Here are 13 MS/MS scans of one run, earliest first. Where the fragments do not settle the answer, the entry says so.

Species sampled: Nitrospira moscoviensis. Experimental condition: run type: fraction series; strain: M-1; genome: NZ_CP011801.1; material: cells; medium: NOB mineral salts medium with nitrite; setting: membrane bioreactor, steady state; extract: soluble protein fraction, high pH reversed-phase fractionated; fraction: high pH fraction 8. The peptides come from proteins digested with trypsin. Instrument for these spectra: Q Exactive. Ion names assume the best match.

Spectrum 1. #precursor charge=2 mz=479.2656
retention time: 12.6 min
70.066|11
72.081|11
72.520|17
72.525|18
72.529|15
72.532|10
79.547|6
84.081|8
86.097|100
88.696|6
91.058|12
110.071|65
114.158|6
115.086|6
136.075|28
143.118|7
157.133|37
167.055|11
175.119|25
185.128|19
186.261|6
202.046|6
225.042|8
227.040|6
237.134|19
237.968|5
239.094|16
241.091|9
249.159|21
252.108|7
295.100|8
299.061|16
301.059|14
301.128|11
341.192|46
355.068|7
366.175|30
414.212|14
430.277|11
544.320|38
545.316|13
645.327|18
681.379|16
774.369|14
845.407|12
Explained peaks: 72.081 (imm(V)) | 86.097 (imm(L/I)) | 110.071 (imm(H)) | 136.075 (imm(Y)) | 175.119 (y1) | 249.159 (a2) | 252.108 (internal HN) | 301.128 (internal YH) | 341.192 (y6++) | 414.212 (b3) | 430.277 (y4) | 544.320 (y5) | 681.379 (y6)
Likeliest peptide: IYHNVVGR [near certain, 99%]
Chemical formula: C43H68N14O11 | Share of listed intensity explained: 50% | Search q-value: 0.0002 | Protein match: Probable inorganic carbon transporter subunit DabA (dabA, A0A0K2GK39) | Protein's organism: Nitrospira moscoviensis | Observed mass: 956.517 Da

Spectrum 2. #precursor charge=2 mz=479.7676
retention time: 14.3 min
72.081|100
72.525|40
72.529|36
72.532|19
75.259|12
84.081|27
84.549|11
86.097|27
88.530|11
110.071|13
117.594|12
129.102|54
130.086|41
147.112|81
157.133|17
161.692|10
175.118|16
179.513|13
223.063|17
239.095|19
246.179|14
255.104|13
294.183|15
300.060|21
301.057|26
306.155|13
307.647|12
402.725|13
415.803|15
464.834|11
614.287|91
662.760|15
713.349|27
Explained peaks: 72.081 (imm(V)) | 84.081 (imm(K-NH3)) | 129.102 (y1-H2O) | 130.086 (y1-NH3) | 147.112 (y1) | 246.179 (y2) | 255.104 (b2-NH3) | 307.647 (b5++) | 614.287 (b5) | 713.349 (b6)
Likeliest peptide: DRVQDVVK [very likely, 90%]
Chemical formula: C40H71N13O14 | Share of listed intensity explained: 53% | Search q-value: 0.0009 | Protein match: Putative Peptidase U62, TldE-like (NITMOv2_4830, A0A0K2GJR6) | Protein's organism: Nitrospira moscoviensis | Observed mass: 957.521 Da

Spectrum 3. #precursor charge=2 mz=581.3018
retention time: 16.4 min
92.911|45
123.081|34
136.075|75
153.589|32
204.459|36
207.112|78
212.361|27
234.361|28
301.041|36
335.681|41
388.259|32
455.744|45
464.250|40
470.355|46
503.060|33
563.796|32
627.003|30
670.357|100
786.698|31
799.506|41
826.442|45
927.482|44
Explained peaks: 136.075 (imm(Y)) | 207.112 (a2) | 335.681 (y6++) | 455.744 (y9-NH3++) | 464.250 (y9++) | 670.357 (y6) | 826.442 (y8) | 927.482 (y9)
Likeliest peptide: YATGVGHVTTR [very likely, 90%]
Chemical formula: C50H80N16O16 | Share of listed intensity explained: 49% | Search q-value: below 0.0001 | Protein match: Putative Sulfite reductase, contains SirA-like domain (NITMOv2_0334, A0A0K2G838) | Protein's organism: Nitrospira moscoviensis | Observed mass: 1160.589 Da

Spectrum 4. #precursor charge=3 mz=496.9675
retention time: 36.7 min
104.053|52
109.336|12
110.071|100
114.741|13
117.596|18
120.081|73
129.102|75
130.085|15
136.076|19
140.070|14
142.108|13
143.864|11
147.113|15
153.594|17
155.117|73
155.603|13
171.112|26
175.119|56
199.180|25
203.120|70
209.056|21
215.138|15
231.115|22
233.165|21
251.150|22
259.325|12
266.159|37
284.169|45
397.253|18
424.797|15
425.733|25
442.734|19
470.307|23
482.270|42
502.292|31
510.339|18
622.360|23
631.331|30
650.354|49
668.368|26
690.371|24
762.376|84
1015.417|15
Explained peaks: 110.071 (imm(H)) | 129.102 (y1-H2O) | 130.085 (y1-NH3) | 147.113 (y1) | 266.159 (y2-H2O) | 284.169 (y2) | 397.253 (y3) | 482.270 (b4-H2O) | 510.339 (y4) | 650.354 (b6-H2O) | 668.368 (b6)
Likeliest peptide: ETIRPAPTLILHK [very likely, 90%]
Chemical formula: C68H117N19O18 | Share of listed intensity explained: 33% | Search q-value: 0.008 | Protein match: Alanine--tRNA ligase (alaS, A0A0K2GD80) | Protein's organism: Nitrospira moscoviensis | Observed mass: 1487.881 Da

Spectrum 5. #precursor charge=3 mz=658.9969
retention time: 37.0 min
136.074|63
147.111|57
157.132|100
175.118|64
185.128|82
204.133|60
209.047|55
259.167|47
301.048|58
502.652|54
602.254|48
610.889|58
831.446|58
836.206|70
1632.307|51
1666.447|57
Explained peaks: 136.074 (imm(Y)) | 147.111 (y1) | 157.132 (a2) | 185.128 (b2) | 204.133 (y2)
Likeliest peptide: ALLANNKDHLSHYYMGK [toss-up, 60%]
Observed mass: 1973.969 Da

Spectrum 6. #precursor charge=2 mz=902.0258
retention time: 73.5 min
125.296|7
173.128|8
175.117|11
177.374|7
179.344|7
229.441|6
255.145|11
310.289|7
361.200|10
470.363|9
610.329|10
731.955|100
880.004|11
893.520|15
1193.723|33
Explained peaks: 175.117 (y1) | 255.145 (y2-NH3) | 610.329 (b6) | 731.955 (y13++) | 893.520 (p-NH3++) | 1193.723 (y11)
Likeliest peptide: GPADIRPITIEVGVLPR [toss-up, 60%]
Observed mass: 1802.037 Da

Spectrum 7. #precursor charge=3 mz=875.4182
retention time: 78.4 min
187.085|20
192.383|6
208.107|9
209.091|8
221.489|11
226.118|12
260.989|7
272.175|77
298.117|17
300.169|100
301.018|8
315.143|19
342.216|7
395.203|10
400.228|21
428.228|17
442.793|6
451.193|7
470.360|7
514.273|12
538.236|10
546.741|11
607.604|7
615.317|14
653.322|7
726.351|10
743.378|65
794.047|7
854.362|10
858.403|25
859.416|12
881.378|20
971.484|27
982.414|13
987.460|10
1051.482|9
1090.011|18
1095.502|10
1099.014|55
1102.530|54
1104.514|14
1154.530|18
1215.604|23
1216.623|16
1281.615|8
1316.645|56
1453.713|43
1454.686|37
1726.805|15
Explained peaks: 226.118 (internal QP) | 272.175 (a2) | 300.169 (b2) | 315.143 (internal WQ) | 400.228 (y3) | 428.228 (b3) | 514.273 (y4) | 615.317 (y5) | 726.351 (y6-NH3) | 743.378 (y6) | 858.403 (y7) | 971.484 (y8) | 1090.011 (y20-H2O++) | 1099.014 (y20++) | 1102.530 (y9) | 1104.514 (b20-NH3++) | 1154.530 (y21-NH3++) | 1215.604 (y10) | 1316.645 (y11) | 1453.713 (y12) | 1726.805 (y14)
Likeliest peptide: LWQPGAGGMC[Carbamidomethyl]LHTIMLDQTNPQR [near certain, 99%]
Chemical formula: C112H178N34O33S3 | Share of listed intensity explained: 69% | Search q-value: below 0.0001 | Protein match: Exo-alpha-sialidase (NITMOv2_0447, A0A0K2G7E8) | Protein's organism: Nitrospira moscoviensis | Observed mass: 2623.233 Da

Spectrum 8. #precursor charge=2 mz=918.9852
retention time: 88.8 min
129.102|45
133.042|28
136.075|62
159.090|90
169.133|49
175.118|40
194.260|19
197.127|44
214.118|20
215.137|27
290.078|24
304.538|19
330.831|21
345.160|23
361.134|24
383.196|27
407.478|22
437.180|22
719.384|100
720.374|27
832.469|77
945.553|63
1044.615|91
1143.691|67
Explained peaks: 133.042 (imm(C(cam))) | 136.075 (imm(Y)) | 175.118 (y1) | 345.160 (b3) | 719.384 (y6) | 832.469 (y7) | 945.553 (y8) | 1044.615 (y9) | 1143.691 (y10)
Likeliest peptide: LAC[Carbamidomethyl]EGYVVIIPNLYGR [very likely, 90%]
Chemical formula: C84H133N21O23S | Share of listed intensity explained: 53% | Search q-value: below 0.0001 | Protein match: Putative Carboxymethylenebutenolidase (NITMOv2_2241, A0A0K2GDG4) | Protein's organism: Nitrospira moscoviensis | Observed mass: 1835.956 Da

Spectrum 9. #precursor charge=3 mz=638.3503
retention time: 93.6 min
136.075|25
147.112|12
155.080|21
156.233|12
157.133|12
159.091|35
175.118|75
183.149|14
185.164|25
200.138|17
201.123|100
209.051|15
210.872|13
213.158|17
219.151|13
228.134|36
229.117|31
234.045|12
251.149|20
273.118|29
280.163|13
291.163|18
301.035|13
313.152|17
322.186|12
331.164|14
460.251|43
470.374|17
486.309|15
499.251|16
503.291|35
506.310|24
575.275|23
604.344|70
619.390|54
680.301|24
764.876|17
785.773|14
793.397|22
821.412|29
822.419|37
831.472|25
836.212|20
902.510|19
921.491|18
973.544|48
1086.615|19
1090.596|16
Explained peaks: 175.118 (y1) | 201.123 (a2) | 229.117 (b2) | 273.118 (internal TGN) | 313.152 (internal TTQ-H2O) | 331.164 (internal TTQ) | 503.291 (y4) | 604.344 (y5) | 831.472 (y7) | 902.510 (y8) | 973.544 (y9) | 1086.615 (y10)
Likeliest peptide: DLTGNVNLLAANLTTQVR [very likely, 90%]
Chemical formula: C81H141N25O28 | Share of listed intensity explained: 39% | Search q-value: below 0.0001 | Protein match: histidine kinase (NITMOv2_2703, A0A0K2GE31) | Protein's organism: Nitrospira moscoviensis | Observed mass: 1912.029 Da

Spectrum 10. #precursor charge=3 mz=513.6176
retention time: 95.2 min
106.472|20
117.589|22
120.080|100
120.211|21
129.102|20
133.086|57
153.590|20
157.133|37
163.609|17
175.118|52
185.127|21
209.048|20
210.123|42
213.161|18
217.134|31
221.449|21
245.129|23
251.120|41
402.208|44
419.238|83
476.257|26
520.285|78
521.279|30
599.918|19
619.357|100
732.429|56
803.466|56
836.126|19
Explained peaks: 120.080 (imm(F)) | 157.133 (internal AI-CO) | 175.118 (y1) | 185.127 (internal AI) | 210.123 (y3++) | 217.134 (internal PF-CO) | 245.129 (internal PF) | 251.120 (a2) | 402.208 (y3-NH3) | 419.238 (y3) | 520.285 (y4) | 619.357 (y5) | 803.466 (y7)
Likeliest peptide: MFTGSLVAIVTPFR [very likely, 90%]
Chemical formula: C72H115N17O18S | Share of listed intensity explained: 65% | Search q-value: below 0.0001 | Protein match: 4-hydroxy-tetrahydrodipicolinate synthase (dapA, A0A0K2G8B5) | Protein's organism: Nitrospira moscoviensis | Observed mass: 1537.831 Da

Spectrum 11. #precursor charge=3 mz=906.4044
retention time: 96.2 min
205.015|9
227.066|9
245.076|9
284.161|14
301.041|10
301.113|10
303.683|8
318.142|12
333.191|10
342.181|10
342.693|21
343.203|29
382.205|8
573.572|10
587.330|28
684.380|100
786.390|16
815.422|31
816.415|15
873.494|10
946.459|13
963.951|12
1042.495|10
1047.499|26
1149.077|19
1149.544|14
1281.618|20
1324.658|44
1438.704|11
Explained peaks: 301.113 (internal QDG) | 342.181 (internal PPF) | 342.693 (y6++) | 343.203 (y3) | 587.330 (y5) | 684.380 (y6) | 815.422 (y7) | 946.459 (y8) | 1047.499 (y9) | 1281.618 (y11)
Likeliest peptide: TC[Carbamidomethyl]LAC[Carbamidomethyl]QTAVQDGMSFTMMPPFPAR [very likely, 90%]
Chemical formula: C115H181N31O35S5 | Share of listed intensity explained: 53% | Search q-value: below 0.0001 | Protein match: Ferredoxin (NITMOv2_0694, A0A0K2G870) | Protein's organism: Nitrospira moscoviensis | Observed mass: 2716.191 Da

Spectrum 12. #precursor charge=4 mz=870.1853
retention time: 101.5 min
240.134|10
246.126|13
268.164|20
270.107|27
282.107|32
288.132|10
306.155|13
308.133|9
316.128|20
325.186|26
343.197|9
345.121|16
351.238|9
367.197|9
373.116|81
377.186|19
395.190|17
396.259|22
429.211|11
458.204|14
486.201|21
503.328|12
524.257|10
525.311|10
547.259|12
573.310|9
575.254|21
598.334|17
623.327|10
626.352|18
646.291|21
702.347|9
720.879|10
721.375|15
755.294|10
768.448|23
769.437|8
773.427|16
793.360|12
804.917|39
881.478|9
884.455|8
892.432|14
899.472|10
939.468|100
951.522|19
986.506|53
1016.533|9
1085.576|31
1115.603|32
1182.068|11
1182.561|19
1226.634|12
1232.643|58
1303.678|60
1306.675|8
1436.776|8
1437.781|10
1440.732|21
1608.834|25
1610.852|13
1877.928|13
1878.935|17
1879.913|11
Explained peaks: 268.164 (internal PAV) | 270.107 (internal PGD) | 306.155 (internal PAH) | 325.186 (b3-H2O) | 343.197 (b3) | 373.116 (internal PDC[Carbamidomethyl]) | 396.259 (internal KPAV) | 486.201 (internal PDC[Carbamidomethyl]I) | 524.257 (internal PAHAF) | 573.310 (b5-H2O) | 575.254 (internal PGDPAH) | 598.334 (y4) | 623.327 (internal PAHAFV) | 702.347 (b6-H2O) | 720.879 (y12++) | 721.375 (y12++ iso1) | 768.448 (y6) | 804.917 (y14++) | 899.472 (y7) | 939.468 (y17++) | 986.506 (y8) | 1016.533 (b9) | 1085.576 (y9) | 1115.603 (b10) | 1182.068 (y21++) | 1182.561 (y21++ iso1) | 1232.643 (y10) | 1303.678 (y11) | 1440.732 (y12) | 1608.834 (y14) | 1877.928 (y17) | 1878.935 (y17 iso1)
Likeliest peptide: ITQFTEKPAVPDC[Carbamidomethyl]IPGDPAHAFVSMGIYLFR [very likely, 90%]
Chemical formula: C160H241N39O44S2 | Share of listed intensity explained: 67% | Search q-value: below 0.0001 | Protein match: Glucose-1-phosphate adenylyltransferase (glgC1, A0A0K2GD78) | Protein's organism: Nitrospira moscoviensis | Observed mass: 3476.712 Da

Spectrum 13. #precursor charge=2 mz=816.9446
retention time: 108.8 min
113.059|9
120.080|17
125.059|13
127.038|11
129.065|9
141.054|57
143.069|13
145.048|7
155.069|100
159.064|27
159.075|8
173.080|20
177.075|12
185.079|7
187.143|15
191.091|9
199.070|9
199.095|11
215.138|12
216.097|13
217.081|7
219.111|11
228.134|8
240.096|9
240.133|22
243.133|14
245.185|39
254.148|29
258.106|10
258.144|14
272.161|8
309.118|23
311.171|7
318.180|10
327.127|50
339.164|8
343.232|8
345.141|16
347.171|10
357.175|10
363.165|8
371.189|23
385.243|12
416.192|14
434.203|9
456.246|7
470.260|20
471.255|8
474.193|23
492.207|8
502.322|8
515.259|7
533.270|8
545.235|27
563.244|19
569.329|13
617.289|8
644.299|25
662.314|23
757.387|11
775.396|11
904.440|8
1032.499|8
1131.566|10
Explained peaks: 120.080 (imm(F)) | 199.070 (b2-H2O) | 217.081 (b2) | 240.133 (internal VGT-H2O) | 245.185 (y2) | 254.148 (internal GTL-H2O) | 258.144 (internal VGT) | 272.161 (internal GTL) | 318.180 (internal FAV) | 327.127 (b3-H2O) | 339.164 (internal EQV-H2O) | 345.141 (b3) | 347.171 (internal QFA) | 357.175 (internal EQV) | 363.165 (internal SQF) | 371.189 (internal LEQ) | 385.243 (y4-H2O) | 434.203 (internal SQFA) | 456.246 (internal EQVV) | 470.260 (internal VLEQ) | 474.193 (b4-H2O) | 492.207 (b4) | 502.322 (y5) | 545.235 (b5-H2O) | 563.244 (b5) | 644.299 (b6-H2O) | 662.314 (b6) | 757.387 (b7-H2O) | 775.396 (b7) | 904.440 (b8) | 1032.499 (b9) | 1131.566 (b10)
Likeliest peptide: ESQFAVLEQVVGTLL [near certain, 99%]
Chemical formula: C74H121N17O24 | Share of listed intensity explained: 50% | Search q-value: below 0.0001 | Protein match: Putative heavy metal efflux pump protein CzcC (NITMOv2_2911, A0A0K2GFD8) | Protein's organism: Nitrospira moscoviensis | Observed mass: 1631.875 Da